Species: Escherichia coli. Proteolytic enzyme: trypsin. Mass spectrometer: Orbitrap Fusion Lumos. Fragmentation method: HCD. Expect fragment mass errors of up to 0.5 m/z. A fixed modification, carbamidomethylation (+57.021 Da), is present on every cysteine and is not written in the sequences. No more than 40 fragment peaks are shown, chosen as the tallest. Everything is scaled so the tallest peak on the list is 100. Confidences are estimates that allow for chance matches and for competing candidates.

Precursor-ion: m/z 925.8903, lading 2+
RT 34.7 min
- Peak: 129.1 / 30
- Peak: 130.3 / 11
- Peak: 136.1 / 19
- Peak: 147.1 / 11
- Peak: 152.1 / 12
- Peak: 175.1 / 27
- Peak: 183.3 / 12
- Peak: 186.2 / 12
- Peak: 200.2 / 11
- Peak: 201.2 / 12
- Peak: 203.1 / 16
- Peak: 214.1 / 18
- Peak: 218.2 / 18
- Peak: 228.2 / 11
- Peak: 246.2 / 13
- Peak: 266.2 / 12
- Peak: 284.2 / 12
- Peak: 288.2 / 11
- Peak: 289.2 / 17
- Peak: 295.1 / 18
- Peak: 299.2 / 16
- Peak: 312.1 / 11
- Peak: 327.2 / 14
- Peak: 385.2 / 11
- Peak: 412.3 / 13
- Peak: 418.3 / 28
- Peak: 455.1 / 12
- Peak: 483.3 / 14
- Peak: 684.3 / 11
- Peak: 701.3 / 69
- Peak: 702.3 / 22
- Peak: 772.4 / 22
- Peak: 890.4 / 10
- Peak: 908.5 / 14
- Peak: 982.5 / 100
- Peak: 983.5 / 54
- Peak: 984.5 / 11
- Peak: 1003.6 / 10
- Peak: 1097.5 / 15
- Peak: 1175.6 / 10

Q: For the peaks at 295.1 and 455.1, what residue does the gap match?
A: The difference is 160.0, which corresponds to cysteine (C) with carbamidomethylation, residue mass 160.0.

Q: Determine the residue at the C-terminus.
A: R (arginine).

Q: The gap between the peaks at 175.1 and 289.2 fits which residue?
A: Peak-to-peak difference 114.1; matches asparagine (N), residue mass 114.0.

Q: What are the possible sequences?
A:
1) M[Oxidation]M[Oxidation]CEGLDPLAPADENR (0.99)

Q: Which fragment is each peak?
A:
- 175.1: y1
- 289.2: y2
- 295.1: b2
- 418.3: y3
- 455.1: b3
- 684.3: y6-NH3
- 701.3: y6
- 702.3: y6+i
- 772.4: y7
- 982.5: y9
- 983.5: y9+i
- 1097.5: y10

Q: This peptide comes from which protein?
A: YcjX family protein (ycjX, Q8X8K8), residues 173 to 188.

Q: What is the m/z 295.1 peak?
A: m/z 295.1 is due to b2, that is, the first 2 residues (MM), charge 1+.